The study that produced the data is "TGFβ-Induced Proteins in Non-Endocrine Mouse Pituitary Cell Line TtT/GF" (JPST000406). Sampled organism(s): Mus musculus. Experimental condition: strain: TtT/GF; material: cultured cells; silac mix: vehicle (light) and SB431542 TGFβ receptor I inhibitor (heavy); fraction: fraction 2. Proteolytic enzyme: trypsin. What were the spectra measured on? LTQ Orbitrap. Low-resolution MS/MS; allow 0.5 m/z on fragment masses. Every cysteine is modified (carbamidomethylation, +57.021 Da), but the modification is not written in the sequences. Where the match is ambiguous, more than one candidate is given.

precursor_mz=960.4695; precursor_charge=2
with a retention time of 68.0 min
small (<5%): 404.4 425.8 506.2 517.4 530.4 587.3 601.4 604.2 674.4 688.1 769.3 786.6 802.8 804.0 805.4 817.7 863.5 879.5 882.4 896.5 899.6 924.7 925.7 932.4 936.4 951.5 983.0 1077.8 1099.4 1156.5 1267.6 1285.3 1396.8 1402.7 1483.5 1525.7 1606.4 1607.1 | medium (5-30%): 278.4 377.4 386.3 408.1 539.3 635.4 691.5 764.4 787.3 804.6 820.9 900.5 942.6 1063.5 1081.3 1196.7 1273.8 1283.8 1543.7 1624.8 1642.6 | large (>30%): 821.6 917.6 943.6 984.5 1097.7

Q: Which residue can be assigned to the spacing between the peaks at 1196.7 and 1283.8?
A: The gap equals 87.1 and corresponds to serine (S), which has a residue mass of 87.0.

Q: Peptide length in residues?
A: 17 residues.

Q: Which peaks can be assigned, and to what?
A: 278.4 -> y2 +PR[Label:13C(6)] | 377.4 -> y3 +V | 635.4 -> y5 +EE | 764.4 -> y6 +E | 821.6 -> y7 +G | 984.5 -> y8 +Y | 1097.7 -> y9 +L | 1196.7 -> y10 +V | 1283.8 -> y11 +S | 936.4 -> b9 | 1156.5 -> b11 +YG | 1543.7 -> b14 +EEE | 1642.6 -> b15 +V | 804.6 -> y7-NH3 | 1267.6 -> b12-H2O | 1525.7 -> b14-H2O | 1624.8 -> b15-H2O | 951.5 -> p-H2O 2+

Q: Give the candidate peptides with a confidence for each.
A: EGSYSISVLYGEEEVPR[Label:13C(6)] (prob. 99%)

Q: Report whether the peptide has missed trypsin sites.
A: Missed sites: 0.